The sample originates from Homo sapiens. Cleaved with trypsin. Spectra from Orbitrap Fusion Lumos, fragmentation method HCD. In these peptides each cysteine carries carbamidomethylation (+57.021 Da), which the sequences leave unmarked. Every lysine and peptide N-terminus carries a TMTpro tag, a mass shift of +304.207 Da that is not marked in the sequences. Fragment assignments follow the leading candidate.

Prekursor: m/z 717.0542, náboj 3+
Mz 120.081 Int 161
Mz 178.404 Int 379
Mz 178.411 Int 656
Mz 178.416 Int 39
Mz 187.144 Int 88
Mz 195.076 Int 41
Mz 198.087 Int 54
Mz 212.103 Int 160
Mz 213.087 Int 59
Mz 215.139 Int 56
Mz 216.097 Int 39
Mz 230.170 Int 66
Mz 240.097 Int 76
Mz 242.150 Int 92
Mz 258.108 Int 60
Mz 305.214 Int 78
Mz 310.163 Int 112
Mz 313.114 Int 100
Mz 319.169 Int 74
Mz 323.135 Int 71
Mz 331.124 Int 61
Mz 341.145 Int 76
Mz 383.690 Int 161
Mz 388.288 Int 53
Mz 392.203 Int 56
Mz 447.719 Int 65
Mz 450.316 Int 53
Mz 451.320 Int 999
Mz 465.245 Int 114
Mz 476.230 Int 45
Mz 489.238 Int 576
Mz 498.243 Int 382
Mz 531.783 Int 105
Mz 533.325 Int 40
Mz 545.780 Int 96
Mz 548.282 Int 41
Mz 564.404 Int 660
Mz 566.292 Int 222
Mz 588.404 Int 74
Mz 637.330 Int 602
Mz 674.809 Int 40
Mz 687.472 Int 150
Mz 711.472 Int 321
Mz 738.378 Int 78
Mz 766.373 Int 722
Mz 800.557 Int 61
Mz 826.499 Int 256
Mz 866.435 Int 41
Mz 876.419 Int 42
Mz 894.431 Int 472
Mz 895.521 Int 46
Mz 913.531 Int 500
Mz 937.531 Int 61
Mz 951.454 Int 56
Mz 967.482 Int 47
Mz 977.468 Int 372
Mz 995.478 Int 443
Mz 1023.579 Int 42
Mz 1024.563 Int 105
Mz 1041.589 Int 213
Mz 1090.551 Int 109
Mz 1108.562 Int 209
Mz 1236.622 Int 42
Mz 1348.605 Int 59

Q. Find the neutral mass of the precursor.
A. Mass (neutral) 2148.141 Da, computed as (m/z − 1.00728) × 3.

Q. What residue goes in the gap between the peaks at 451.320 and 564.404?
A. The residue mass of leucine or isoleucine (L/I) is 113.084, which matches the gap of 113.084.

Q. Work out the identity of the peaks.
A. {"451.32": "y1 +K", "564.40": "y2 +L", "711.47": "y3 +F", "826.50": "y4 +D", "913.53": "y5 +S", "1041.59": "y6 +Q", "465.25": "b1 +C", "566.29": "b2 +T", "637.33": "b3 +A", "766.37": "b4 +E", "894.43": "b5 +Q", "995.48": "b6 +T", "1108.56": "b7 +L", "1236.62": "b8 +Q", "895.52": "y5-H2O", "1023.58": "y6-H2O", "1024.56": "y6-NH3", "548.28": "b2-H2O", "876.42": "b5-H2O", "977.47": "b6-H2O", "1090.55": "b7-H2O", "738.38": "a4", "866.44": "a5", "967.48": "a6", "187.14": "int. TL-CO", "198.09": "int. QS-H2O", "215.14": "int. TL", "216.10": "int. QS", "240.10": "int. EQ-H2O", "242.15": "int. LQ", "258.11": "int. EQ", "313.11": "int. QSD-H2O", "331.12": "int. QSD", "120.08": "immonium F", "305.21": "tag ion"}

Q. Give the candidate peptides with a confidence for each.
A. CTAEQTLQSDFLK (high)